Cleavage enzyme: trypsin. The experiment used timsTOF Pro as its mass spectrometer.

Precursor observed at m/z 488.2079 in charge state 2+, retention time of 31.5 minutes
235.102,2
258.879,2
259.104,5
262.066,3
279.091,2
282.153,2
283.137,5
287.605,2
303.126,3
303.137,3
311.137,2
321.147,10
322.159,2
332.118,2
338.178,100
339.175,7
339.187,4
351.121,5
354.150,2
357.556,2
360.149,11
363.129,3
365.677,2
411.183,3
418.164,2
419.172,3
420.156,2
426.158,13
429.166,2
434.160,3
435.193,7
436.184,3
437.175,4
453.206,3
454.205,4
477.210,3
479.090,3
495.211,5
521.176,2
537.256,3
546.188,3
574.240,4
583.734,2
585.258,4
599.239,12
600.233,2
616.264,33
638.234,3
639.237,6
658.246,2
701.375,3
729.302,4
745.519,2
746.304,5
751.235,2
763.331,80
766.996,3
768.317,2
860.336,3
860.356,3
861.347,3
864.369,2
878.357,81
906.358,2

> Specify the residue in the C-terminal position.
Arginine, i.e. R.

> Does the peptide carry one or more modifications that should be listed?
No.

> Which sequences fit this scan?
PDFYDYR
Probability correct: 0.99
Other contenders: none close

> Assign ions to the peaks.
311.137 is internal-FY; 321.147 is y2-NH3; 338.178 is y2; 360.149 is b3; 426.158 is internal-DFY; 435.193 is y3-H2O; 453.206 is y3; 599.239 is y4-NH3; 616.264 is y4; 638.234 is b5; 746.304 is y5-NH3; 763.331 is y5; 878.357 is y6

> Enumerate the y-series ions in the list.
y2, y3, y4, y5 and y6.